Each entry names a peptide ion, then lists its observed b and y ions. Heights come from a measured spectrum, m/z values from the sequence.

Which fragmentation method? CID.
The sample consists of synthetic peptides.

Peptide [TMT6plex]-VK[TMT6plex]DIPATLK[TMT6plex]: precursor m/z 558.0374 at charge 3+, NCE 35
329.239: 1 "b1"
343.752: 2 "b2++"
376.276: 11 "y1"
379.752: 3 "y5++"
401.265: 100 "b3++"
457.807: 41 "b4++"
489.360: 5 "y2"
506.334: 5 "b5++"
541.852: 5 "b6++"
590.407: 7 "y3"
592.376: 5 "b7++"
648.918: 3 "b8++"
661.445: 4 "y4"
672.437: 4 "y8++"
758.497: 65 "y5"
801.523: 3 "b3"
871.581: 17 "y6"
914.608: 4 "b4"

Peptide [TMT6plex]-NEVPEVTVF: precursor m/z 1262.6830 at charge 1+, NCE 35
473.256: 48 "b2"
572.324: 100 "b3"
669.377: 3 "b4"
691.366: 6 "y6"
790.435: 1 "y7"
798.419: 43 "b5"
897.488: 65 "b6"
998.536: 46 "b7"
1097.604: 78 "b8"

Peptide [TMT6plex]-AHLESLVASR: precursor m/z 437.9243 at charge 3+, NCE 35
131.579: 1 "y2++"
175.119: 9 "y1"
219.637: 5 "b2++"
262.151: 10 "y2"
273.174: 5 "y5++"
276.179: 20 "b3++"
301.207: 20 "b1"
316.690: 1 "y6++"
333.188: 35 "y3"
340.700: 100 "b4++"
384.216: 55 "b5++"
440.758: 2 "b6++"
490.292: 13 "b7++"
506.283: 6 "y9++"
525.811: 7 "b8++"
545.341: 24 "y5"
551.350: 14 "b3"
569.327: 2 "b9++"
632.373: 58 "y6"
680.393: 5 "b4"
761.415: 14 "y7"
767.425: 3 "b5"
880.509: 1 "b6"

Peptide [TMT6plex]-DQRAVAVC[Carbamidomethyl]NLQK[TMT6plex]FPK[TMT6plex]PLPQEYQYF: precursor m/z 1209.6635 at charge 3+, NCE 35
345.197: 8 "b1"
485.288: 4 "b7++"
565.303: 4 "b8++"
622.324: 4 "b9++"
629.357: 8 "b3"
678.866: 4 "b10++"
700.394: 8 "b4"
742.896: 12 "b11++"
749.314: 19 "y5"
799.462: 15 "b5"
819.940: 4 "y11++"
870.500: 15 "b6"
877.373: 4 "y6"
921.525: 100 "b12++"
969.568: 19 "b7"
974.425: 65 "y7"
995.059: 65 "b13++"
1043.585: 50 "b14++"
1072.103: 15 "y13++"
1087.510: 4 "y8"
1129.599: 4 "b8"
1136.133: 27 "y14++"
1184.562: 31 "y9"
1192.675: 12 "y15++"
1222.214: 38 "b15++"
1243.641: 8 "b9"
1249.696: 12 "y16++"
1270.741: 15 "b16++"
1327.283: 69 "b17++"
1329.711: 23 "y17++"
1356.726: 12 "b10"
1379.246: 12 "y18++"
1414.764: 15 "y19++"
1439.838: 12 "b19++"
1464.298: 8 "y20++"
1484.784: 15 "b11"
1499.817: 12 "y21++"
1504.360: 42 "b20++"
1541.820: 15 "y10"
1585.891: 23 "b21++"
1638.873: 50 "y11"
1641.897: 58 "y23++"
1649.921: 8 "b22++"
1785.941: 19 "y12"
1989.110: 8 "b13"

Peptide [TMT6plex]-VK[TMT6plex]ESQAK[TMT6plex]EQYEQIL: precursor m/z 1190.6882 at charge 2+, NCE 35
686.497: 4 "b2"
729.966: 3 "b7++"
783.422: 1 "y11++"
794.487: 13 "b8++"
815.539: 8 "b3"
858.517: 19 "b9++"
902.571: 2 "b4"
940.048: 15 "b10++"
1004.570: 38 "b11++"
1026.573: 4 "y13++"
1030.630: 5 "b5"
1068.599: 100 "b12++"
1101.667: 10 "b6"
1125.141: 62 "b13++"
1279.710: 3 "y8"
1350.747: 2 "y9"
1458.925: 2 "b7"
1478.805: 2 "y10"
1565.837: 5 "y11"
1587.967: 2 "b8"
1694.880: 2 "y12"

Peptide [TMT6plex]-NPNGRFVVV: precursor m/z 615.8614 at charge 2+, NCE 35
217.155: 2 "y2"
316.223: 12 "y3"
344.213: 39 "b1"
384.719: 20 "b5++"
441.266: 4 "b2"
444.259: 4 "y8++"
458.254: 12 "b6++"
507.788: 56 "b7++"
555.309: 5 "b3"
557.322: 100 "b8++"
676.414: 3 "y6"
768.431: 2 "b5"
790.457: 2 "y7"
887.510: 58 "y8"
1014.568: 4 "b7"

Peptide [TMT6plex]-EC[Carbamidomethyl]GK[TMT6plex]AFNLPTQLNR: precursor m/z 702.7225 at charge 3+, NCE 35
359.213: 8 "b1"
402.246: 3 "y3"
467.265: 14 "b4++"
502.784: 24 "b5++"
519.243: 8 "b2"
530.305: 5 "y4"
576.265: 29 "b3"
631.352: 5 "y5"
633.339: 100 "b7++"
689.881: 89 "b8++"
728.405: 68 "y6"
738.408: 3 "b9++"
788.932: 13 "b10++"
794.462: 6 "y12++"
841.489: 16 "y7"
852.961: 38 "b11++"
874.477: 36 "y13++"
909.503: 14 "b12++"
955.532: 16 "y8"
966.524: 38 "b13++"
1004.560: 2 "b5"
1102.600: 11 "y9"
1173.637: 10 "y10"
1265.671: 2 "b7"
1378.755: 6 "b8"